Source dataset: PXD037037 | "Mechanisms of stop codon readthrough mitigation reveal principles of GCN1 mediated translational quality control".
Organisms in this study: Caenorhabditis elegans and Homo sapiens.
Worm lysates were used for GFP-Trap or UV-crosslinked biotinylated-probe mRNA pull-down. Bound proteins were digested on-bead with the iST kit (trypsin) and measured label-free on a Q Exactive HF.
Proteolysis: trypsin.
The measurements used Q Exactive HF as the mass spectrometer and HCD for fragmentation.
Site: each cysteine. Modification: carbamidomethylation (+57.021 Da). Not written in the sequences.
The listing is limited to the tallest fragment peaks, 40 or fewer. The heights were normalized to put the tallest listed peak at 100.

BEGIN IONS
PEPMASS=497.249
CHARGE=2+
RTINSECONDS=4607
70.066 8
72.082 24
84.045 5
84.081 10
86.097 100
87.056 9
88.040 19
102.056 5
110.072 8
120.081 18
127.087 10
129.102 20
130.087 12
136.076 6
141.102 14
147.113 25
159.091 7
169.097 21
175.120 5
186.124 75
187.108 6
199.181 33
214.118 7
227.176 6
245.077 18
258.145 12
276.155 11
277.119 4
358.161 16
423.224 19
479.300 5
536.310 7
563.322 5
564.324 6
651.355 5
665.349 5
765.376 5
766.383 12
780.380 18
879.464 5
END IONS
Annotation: y1 +K (147.113), y2 +E (276.155), y3 +F (423.224), y4 +L (536.310), y5 +E (665.349), y6 +D (780.380), b2 +NV (214.118), y1-H2O (129.102), y1-NH3 (130.087), y2-H2O (258.145), a1 (87.056), a2 (186.124), internal DE (245.077), internal FE (277.119), internal DEL (358.161), imm(V) (72.082), imm(E-H2O) (84.045), imm(K-NH3) (84.081), imm(L/I) (86.097), imm(D) (88.040), imm(E) (102.056), imm(F) (120.081)
Suggested sequence: NVDELFEK, 99%
Modified residues: none | Elemental formula: C44H68N10O16 | Theoretical neutral mass: 992.4815 Da | Bond coverage: 6 of 7 | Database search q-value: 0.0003 | Species: Caenorhabditis elegans | Measured neutral mass: 992.483 Da | Order taken from the database: N1-V2